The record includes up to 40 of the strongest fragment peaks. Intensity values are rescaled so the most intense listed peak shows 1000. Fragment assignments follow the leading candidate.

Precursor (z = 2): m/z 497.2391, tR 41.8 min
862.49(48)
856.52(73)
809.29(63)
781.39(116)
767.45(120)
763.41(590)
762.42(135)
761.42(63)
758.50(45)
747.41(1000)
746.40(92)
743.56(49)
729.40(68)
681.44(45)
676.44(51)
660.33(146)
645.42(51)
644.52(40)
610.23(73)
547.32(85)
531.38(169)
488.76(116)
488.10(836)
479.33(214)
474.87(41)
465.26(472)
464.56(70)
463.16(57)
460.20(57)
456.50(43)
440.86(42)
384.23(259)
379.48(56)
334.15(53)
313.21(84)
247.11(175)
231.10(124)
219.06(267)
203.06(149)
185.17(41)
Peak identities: y1 185.17, y2 313.21, y3 384.23, y4 531.38, y5 660.33, y6 747.41, b2 247.11, b3 334.15, b4 463.16, b5 610.23, b6 681.44, b7 809.29, y6-H2O 729.40, a2 219.06, a7 781.39, prec-H2O²⁺ 488.10
Suggested sequence: M[+15.9949]VSEFAQR[+10.0083]
Confidence in the match: very high
Modified residues: oxidation on M1 and a heavy SILAC label on R8 | Precursor error: +1.2 ppm | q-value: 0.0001 | Protein match: Trigger factor (tig, A6QHK9) | Location: 316-323 | Species: Staphylococcus aureus | Order taken from the database: M1-V2

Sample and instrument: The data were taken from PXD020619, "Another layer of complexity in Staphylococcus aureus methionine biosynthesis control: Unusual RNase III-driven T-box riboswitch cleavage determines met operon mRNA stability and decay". The sample was sourced from Staphylococcus aureus subsp. aureus str. Newman. The digest was prepared with trypsin. The fragments were produced by CID. The fragment scans are low resolution (about ±0.5 m/z).